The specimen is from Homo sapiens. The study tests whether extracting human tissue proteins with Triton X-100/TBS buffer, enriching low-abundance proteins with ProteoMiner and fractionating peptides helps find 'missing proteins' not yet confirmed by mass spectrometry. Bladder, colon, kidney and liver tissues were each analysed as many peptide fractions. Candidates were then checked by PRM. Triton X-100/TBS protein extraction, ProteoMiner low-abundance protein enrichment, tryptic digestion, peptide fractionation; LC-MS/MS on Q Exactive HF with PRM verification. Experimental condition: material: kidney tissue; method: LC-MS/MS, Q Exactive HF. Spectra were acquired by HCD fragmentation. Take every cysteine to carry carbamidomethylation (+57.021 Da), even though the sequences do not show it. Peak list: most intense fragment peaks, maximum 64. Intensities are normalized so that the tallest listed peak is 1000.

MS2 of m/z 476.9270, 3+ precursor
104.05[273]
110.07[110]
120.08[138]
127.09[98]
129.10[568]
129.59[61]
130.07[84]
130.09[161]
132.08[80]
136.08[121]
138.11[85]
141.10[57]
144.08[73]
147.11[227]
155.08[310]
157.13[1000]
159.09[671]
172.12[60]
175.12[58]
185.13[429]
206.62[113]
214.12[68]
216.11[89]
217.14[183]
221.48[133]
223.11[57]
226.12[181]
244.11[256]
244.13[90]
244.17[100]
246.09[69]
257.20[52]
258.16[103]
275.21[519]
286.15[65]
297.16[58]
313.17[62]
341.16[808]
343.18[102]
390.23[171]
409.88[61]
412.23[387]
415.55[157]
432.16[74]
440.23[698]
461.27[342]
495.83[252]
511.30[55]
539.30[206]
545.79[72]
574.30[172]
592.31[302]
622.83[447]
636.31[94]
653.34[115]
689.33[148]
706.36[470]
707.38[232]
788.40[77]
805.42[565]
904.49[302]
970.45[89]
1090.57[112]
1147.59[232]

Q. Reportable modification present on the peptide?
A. None to report.

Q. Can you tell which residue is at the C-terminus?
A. Lysine (K)

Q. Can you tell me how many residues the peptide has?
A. The peptide has 13 residues.

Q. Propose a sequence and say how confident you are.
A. LAPGWVVNMADKK, probability 99%

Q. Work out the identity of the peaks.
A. {"imm M": 104.05, "internal-PG-CO": 127.09, "y1-H2O": 129.10, "y2-NH3++": 129.59, "y1-NH3": 130.09, "y2++": 138.11, "y1": 147.11, "internal-PG": 155.08, "a2": 157.13, "imm W": 159.09, "b2": 185.13, "internal-VN": 214.12, "internal-GW-CO": 216.11, "internal-APG": 226.12, "internal-GW": 244.11, "internal-DK": 244.13, "internal-NM": 246.09, "y2-H2O": 257.20, "internal-WV-CO": 258.16, "y2": 275.21, "internal-WV": 286.15, "internal-PGW": 341.16, "internal-GWV": 343.18, "y3": 390.23, "y11+++": 415.55, "internal-NMAD": 432.16, "internal-PGWV": 440.23, "y4": 461.27, "internal-PGWVV": 539.30, "y9++": 545.79, "y10++": 574.30, "y5": 592.31, "y11++": 622.83, "internal-PGWVVN": 653.34, "y6-NH3": 689.33, "y6": 706.36, "y7-NH3": 788.40, "y7": 805.42, "y8": 904.49, "y9": 1090.57, "y10": 1147.59}